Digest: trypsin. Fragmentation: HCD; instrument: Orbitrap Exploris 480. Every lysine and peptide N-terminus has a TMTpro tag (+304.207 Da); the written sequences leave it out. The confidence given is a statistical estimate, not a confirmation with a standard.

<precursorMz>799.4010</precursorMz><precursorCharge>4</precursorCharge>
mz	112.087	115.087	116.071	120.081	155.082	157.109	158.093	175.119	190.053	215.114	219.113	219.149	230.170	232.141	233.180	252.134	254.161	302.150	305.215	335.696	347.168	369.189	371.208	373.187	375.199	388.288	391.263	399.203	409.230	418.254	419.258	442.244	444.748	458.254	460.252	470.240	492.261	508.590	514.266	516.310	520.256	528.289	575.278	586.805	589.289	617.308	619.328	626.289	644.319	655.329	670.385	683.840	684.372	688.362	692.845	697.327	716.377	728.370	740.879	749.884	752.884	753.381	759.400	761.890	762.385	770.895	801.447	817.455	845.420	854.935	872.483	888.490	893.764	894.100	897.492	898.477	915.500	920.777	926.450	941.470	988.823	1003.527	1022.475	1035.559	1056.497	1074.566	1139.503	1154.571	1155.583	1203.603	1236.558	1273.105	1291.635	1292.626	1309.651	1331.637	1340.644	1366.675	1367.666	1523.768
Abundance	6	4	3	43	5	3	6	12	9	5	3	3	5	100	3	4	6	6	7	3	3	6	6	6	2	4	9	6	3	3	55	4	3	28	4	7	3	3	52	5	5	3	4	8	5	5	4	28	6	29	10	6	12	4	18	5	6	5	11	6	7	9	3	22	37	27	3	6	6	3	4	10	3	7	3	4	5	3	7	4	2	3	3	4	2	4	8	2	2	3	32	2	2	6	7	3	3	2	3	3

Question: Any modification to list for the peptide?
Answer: The answer is no.

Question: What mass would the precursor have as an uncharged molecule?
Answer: Applying (m/z − 1.00728) × 4 yields 3193.575 Da.

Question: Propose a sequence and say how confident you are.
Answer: {"NPPGFAFVEFEDPRDAADAVRELDGR": 0.98}

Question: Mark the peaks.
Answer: [(175.12, "y1"), (232.14, "y2"), (347.17, "y3"), (460.25, "y4"), (589.29, "y5"), (915.50, "y8"), (458.25, "y8(2+)"), (586.81, "y11(2+)"), (644.32, "y12(2+)"), (770.90, "y14(2+)"), (514.27, "y14(3+)"), (893.76, "y24(3+)"), (419.26, "b1"), (516.31, "b2"), (670.39, "b4"), (817.46, "b5"), (888.49, "b6"), (1035.56, "b7"), (157.11, "y1-H2O"), (158.09, "y1-NH3"), (215.11, "y2-NH3"), (442.24, "y4-H2O"), (728.37, "y6-NH3"), (897.49, "y8-H2O"), (898.48, "y8-NH3"), (1155.58, "y11-NH3"), (1523.77, "y14-NH3"), (761.89, "y14-H2O(2+)"), (762.39, "y14-NH3(2+)"), (1022.48, "y18-NH3(2+)"), (1331.64, "y24-NH3(2+)"), (391.26, "a1"), (155.08, "internal-PG"), (219.11, "internal-FA"), (252.13, "internal-PPG"), (254.16, "internal-PR"), (302.15, "internal-PGF"), (369.19, "internal-DPR"), (373.19, "internal-PGFA"), (399.20, "internal-PPGF"), (470.24, "internal-PPGFA"), (520.26, "internal-PGFAF"), (617.31, "internal-PPGFAF"), (619.33, "internal-PGFAFV"), (626.29, "internal-PRDAAD"), (112.09, "R-NH3 immonium"), (120.08, "F immonium"), (305.22, "tag ion"), (894.10, "y24(3+) M+1")]

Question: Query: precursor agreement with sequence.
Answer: Theoretical m/z 799.4011; mass error -0.1 ppm.